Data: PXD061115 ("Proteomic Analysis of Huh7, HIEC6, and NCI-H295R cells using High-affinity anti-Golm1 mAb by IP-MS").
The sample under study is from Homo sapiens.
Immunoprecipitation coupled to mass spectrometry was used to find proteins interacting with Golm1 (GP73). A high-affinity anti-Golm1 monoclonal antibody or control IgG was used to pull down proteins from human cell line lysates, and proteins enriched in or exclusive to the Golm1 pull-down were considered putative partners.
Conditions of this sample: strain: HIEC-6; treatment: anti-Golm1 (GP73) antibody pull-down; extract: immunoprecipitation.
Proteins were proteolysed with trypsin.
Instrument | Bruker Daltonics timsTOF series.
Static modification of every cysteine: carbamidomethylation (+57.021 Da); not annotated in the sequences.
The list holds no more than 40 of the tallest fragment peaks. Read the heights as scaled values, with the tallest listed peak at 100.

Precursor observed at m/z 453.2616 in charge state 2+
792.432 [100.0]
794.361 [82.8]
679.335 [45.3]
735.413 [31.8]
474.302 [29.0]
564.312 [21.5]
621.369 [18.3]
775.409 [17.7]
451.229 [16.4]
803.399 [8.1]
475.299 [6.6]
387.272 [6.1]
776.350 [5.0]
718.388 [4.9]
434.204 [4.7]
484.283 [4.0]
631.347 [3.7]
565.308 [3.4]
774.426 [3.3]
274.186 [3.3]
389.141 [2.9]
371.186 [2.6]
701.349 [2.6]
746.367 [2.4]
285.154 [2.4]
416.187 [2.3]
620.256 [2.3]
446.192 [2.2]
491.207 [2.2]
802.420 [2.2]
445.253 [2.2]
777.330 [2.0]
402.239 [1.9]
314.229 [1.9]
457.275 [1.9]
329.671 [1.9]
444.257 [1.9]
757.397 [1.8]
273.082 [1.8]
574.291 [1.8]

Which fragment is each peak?
| m/z | ion |
|---|---|
| 274.186 | y2 |
| 285.154 | b3 |
| 387.272 | y3 |
| 444.257 | parent-H2O^2+ |
| 457.275 | y4-NH3 |
| 474.302 | y4 |
| 621.369 | y5 |
| 718.388 | y6-NH3 |
| 735.413 | y6 |
| 774.426 | y7-H2O |
| 775.409 | y7-NH3 |
| 792.432 | y7 |

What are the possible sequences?
- IGNFSIVR 99%
Probable second peptide in the scan: IDDIFER, charge 2, m/z 454.23; its peaks: y3 451.229, y4 564.312, y5 679.335, y6 794.361